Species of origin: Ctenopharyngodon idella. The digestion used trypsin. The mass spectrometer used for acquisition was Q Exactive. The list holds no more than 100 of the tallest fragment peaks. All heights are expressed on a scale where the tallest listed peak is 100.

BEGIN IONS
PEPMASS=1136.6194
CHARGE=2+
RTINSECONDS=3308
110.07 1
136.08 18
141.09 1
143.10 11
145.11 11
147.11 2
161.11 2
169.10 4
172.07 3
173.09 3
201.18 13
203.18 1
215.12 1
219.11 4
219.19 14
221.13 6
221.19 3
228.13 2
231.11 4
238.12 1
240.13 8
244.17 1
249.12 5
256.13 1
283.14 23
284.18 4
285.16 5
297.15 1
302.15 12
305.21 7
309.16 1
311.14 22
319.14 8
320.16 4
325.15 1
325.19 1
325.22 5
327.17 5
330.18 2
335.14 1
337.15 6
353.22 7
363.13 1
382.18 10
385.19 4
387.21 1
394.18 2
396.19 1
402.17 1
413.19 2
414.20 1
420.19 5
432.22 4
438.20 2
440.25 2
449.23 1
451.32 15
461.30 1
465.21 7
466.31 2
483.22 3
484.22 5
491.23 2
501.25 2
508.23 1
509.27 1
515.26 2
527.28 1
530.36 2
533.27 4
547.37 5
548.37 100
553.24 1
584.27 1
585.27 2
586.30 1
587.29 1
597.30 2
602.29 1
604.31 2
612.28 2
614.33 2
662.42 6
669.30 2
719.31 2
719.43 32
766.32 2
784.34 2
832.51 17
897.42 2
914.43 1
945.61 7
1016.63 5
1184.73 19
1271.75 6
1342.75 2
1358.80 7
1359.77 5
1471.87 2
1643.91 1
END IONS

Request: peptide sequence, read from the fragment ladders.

Since the precursor at m/z 1136.6194 has charge 2+, its neutral mass is 2271.224 Da.

y-ion series, C-terminus onward, starting at 19.018 (water plus a proton):
y1 451.32: +432.30 = K(+304.21)
y2 548.37: +97.05 = P
y3 662.42: +114.05 = N
y4 719.43: +57.01 = G
y5 832.51: +113.08 = L/I
y6 945.61: +113.10 = L/I
y7 1016.63: +71.02 = A
y9 1184.73: +168.10 = a gap that fits A + P (order open)
y10 1271.75: +87.02 = S
y11 1358.80: +87.05 = S
y12 1471.87: +113.07 = L/I
Delta mass, final y ion to intact peptide (MH+): 800.36 = a gap, left open

b ions: N-terminus first, starting mass one proton (1.007):
b2 311.14: +310.13 = a gap that fits F + Y (order open)
b3 382.18: +71.04 = A
b4 483.22: +101.04 = T
b? 914.43: +431.21 = a gap, left open

Between the cleavages of b 483.22 and y 1471.87, by the precursor mass: 318.15 = a gap, left open

That gives <310.13>AT<318.15>LSS<168.10>ALLGNPK[+304.2054]; these steps do not settle the rest. L stands for leucine or isoleucine, which have the same mass.

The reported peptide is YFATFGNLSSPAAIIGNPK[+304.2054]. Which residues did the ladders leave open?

YF weighs 310.132, for the gap of 310.13.
FGN weighs 318.133, for the gap of 318.15.
PA weighs 168.090, for the gap of 168.10.
Total: 2271.221 Da calculated, 2271.224 Da from the precursor.

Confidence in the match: 0.99
Annotation: 548.37 y2, 719.43 y4, 283.14 a2, 311.14 b2, 1184.73 y9, 136.08 imm Y, 832.51 y5, 451.32 y1, 302.15 internal FAT-H2O, 382.18 b3, 319.14 internal FGN, 240.13 internal PAA, 305.21 tag ion, 465.21 b4-H2O, 945.61 y6, 353.22 internal PAAI, 1358.80 y11, 662.42 y3, 221.13 internal TF-CO, 1271.75 y10, 249.12 internal TF, 1016.63 y7, 327.17 internal SPAA, 285.16 internal GNL, 420.19 internal TFGN, 432.22 internal FGNL, 169.10 internal PA, 320.16 internal FAT, 231.11 internal TF-H2O, 219.11 internal FA, 173.09 internal AT, 483.22 b4, 172.07 internal GN, 784.34 b7-NH3, 228.13 internal NL, 530.36 y2-H2O, 1471.87 y12, 612.28 b5-H2O, 669.30 b6-H2O, 897.42 b8-NH3, 914.43 b8, 256.13 internal SPA